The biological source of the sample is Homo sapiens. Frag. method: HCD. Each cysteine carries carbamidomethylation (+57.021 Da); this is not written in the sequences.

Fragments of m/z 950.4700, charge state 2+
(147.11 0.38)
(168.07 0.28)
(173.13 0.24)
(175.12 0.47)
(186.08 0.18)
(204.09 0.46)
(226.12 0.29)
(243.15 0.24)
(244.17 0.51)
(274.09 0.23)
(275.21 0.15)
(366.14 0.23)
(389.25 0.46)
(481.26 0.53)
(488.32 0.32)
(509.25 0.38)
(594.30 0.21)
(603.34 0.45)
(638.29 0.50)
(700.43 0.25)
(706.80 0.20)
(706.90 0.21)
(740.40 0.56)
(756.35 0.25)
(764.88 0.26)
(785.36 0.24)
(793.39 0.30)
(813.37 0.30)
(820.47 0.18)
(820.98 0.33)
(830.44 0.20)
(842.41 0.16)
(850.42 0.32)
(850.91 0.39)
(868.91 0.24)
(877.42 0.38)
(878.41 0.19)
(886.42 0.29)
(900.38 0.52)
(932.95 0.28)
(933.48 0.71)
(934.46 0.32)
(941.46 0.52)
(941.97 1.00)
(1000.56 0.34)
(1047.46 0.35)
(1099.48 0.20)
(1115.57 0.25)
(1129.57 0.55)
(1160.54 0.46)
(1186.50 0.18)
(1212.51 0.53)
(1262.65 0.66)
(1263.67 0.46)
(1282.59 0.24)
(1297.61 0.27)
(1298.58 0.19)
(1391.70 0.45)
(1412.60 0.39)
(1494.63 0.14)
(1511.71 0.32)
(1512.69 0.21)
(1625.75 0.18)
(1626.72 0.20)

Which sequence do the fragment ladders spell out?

The neutral mass calculated from the precursor m/z 950.4700 and charge 2+ is 1898.925 Da.

The y ladder begins at 19.018 (water plus a proton) and is read from the C-terminus:
y1 147.11: +128.09 = K
y2 275.21: +128.10 = K
y3 389.25: +114.04 = N
y4 488.32: +99.07 = V
y5 603.34: +115.02 = D
y6 740.40: +137.06 = H
y8 1000.56: +260.16 = a gap that fits F + L/I (order open)
y9 1115.57: +115.01 = D
y10 1262.65: +147.08 = F
y11 1391.70: +129.05 = E
From: last y ion; to: whole peptide (MH+); difference: 508.23 = a gap, not read here

Reading from the N-terminal end, the b series starts at a proton (1.007):
b? 509.25: +508.24 = a gap, not read here
b? 638.29: +129.04 = E
b? 785.36: +147.07 = F
b? 900.38: +115.02 = D
b? 1047.46: +147.08 = F
b? 1160.54: +113.08 = L/I
b? 1297.61: +137.07 = H
b? 1511.71: +214.10 = a gap that fits D + V (order open)
b? 1625.75: +114.04 = N
Subtracting water and the last b ion from MH+: 256.17 = a gap that fits K + K, or K + Q (order open)

So far the sequence reads {508.24}EFDFLHDVNKK, with masses in place of the unread parts. Each L may be isoleucine.

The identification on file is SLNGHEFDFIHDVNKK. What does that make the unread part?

508.24 = SLNGH (calculated 508.239)
Whole peptide: calculated 1898.928 Da, measured 1898.925.

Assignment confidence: 99%
Marked peaks: 147.11: y1; 173.13: a2; 243.15: internal NK; 275.21: y2; 389.25: y3; 488.32: y4; 509.25: b5; 603.34: y5; 638.29: b6; 706.80: b12++; 740.40: y6; 756.35: b13++; 764.88: y12++; 785.36: b7; 793.39: y13++; 813.37: b14++; 850.42: y14++; 868.91: b15-NH3++; 877.42: b15++; 900.38: b8; 941.46: precursor-H2O++; 941.97: precursor-NH3++; 1000.56: y8; 1047.46: b9; 1115.57: y9; 1160.54: b10; 1262.65: y10; 1297.61: b11; 1391.70: y11; 1412.60: b12; 1511.71: b13; 1625.75: b14